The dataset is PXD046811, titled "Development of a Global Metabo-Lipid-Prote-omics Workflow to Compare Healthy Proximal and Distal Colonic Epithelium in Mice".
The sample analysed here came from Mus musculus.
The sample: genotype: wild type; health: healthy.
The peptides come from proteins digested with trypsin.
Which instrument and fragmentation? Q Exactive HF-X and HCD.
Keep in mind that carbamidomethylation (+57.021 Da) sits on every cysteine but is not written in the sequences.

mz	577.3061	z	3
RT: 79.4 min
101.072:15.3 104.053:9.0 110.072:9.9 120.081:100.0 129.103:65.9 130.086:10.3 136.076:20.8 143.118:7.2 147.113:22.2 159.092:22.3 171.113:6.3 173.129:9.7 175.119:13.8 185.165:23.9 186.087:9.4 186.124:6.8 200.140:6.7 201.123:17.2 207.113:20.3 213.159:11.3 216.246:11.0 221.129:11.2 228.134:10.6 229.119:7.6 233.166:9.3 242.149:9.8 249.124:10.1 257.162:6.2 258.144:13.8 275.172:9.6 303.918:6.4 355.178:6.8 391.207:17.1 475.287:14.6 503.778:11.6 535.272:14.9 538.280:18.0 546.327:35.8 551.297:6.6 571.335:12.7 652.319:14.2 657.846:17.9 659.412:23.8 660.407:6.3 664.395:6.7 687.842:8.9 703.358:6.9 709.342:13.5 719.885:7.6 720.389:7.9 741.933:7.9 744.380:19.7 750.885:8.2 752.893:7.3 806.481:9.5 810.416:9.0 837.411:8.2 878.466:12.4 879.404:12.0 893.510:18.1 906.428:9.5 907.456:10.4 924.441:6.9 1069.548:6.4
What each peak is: 147.113 y1 +K, 275.172 y2 +Q, 475.287 y4 +SI, 546.327 y5 +A, 659.412 y6 +I, 806.481 y7 +F, 893.510 y8 +S, 391.207 b3 +RAY, 538.280 b4 +F, 652.319 b5 +N, 709.342 b6 +G, 355.178 b6^2, 837.411 b7 +Q, 924.441 b8 +S, 129.103 y1-H2O, 130.086 y1-NH3, 257.162 y2-H2O, 258.144 y2-NH3, 906.428 b8-H2O, 173.129 internal SI-CO, 186.087 internal GQ, 201.123 internal SI, 242.149 internal IQ, 101.072 immonium Q, 120.081 immonium F, 136.076 immonium Y
Best hit: RAYFNGQSFIASIQK [confident, 99%]
Chemical formula: C79H120N22O22
Explained intensity: 56%
Taxon: Mus musculus
Measured neutral mass: 1728.896 Da